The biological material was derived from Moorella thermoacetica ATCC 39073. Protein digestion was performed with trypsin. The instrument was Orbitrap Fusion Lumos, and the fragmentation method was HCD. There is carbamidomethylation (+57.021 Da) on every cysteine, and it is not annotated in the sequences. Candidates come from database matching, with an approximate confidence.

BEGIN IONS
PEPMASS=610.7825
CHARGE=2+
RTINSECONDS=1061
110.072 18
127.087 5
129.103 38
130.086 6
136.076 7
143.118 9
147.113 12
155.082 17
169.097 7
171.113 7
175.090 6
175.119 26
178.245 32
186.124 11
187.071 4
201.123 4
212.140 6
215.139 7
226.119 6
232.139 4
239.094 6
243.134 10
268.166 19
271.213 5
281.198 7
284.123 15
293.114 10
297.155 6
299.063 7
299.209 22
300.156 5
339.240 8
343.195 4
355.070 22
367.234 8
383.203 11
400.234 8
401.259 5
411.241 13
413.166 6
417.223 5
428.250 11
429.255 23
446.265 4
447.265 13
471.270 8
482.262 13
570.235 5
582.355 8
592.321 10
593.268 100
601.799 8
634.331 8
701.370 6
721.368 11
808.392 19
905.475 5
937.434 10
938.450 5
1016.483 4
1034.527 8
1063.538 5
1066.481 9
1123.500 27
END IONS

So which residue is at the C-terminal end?
Arginine, written R.

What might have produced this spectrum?
PGEESSYAPQR (confidence 99%)

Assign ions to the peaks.
127.087 a2 | 136.076 Y immonium | 155.082 b2 | 175.119 y1 | 284.123 b3 | 297.155 int(APQ) | 383.203 y3-17 | 400.234 y3 | 413.166 b4 | 471.270 y4 | 634.331 y5 | 721.368 y6 | 808.392 y7 | 937.434 y8 | 1066.481 y9 | 1123.500 y10

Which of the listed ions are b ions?
b2, b3 and b4.